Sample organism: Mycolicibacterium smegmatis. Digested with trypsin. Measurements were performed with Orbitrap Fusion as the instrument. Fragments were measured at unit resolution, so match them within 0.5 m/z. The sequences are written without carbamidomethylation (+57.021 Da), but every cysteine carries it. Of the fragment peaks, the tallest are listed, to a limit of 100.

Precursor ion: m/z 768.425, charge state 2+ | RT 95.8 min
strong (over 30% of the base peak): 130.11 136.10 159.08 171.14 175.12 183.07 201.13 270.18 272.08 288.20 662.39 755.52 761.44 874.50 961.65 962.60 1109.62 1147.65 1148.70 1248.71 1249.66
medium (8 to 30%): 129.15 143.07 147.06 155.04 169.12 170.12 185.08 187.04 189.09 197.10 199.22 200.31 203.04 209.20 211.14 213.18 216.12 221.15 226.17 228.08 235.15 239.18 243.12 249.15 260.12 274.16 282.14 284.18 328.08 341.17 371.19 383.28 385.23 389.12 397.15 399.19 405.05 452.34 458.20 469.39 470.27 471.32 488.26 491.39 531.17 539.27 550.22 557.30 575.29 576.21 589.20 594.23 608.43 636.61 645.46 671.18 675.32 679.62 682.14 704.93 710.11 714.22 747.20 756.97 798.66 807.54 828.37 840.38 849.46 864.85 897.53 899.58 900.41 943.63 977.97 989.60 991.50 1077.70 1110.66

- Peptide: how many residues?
  Number of residues: 14.

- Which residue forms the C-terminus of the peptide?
  The residue is arginine (R).

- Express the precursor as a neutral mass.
  Result 1534.835 Da; calc: (m/z − 1.00728) × 2.

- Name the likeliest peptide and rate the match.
  TSVTWSLVSSSLLR [0.99]

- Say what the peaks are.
  Imm-W (159.08); b2-H2O (171.14); y1 (175.12); b2 (189.09); a3 (260.12); b3-H2O or y2-H2O (270.18); y2 or b3 (288.20); b4-H2O (371.19); y3-H2O (383.28); b4 (389.12); y4-NH3 (471.32); y4 (488.26); b5-H2O (557.30); b5 or y5 (575.29); y6 (662.39); y7 (761.44); y8 or b8 (874.50); y9 (961.65); y9 iso1 (962.60); y10 (1147.65); y10 iso1 (1148.70); y11 (1248.71); y11 iso1 (1249.66)

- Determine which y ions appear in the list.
  y1, y4, y6, y7, y9, y10 and y11.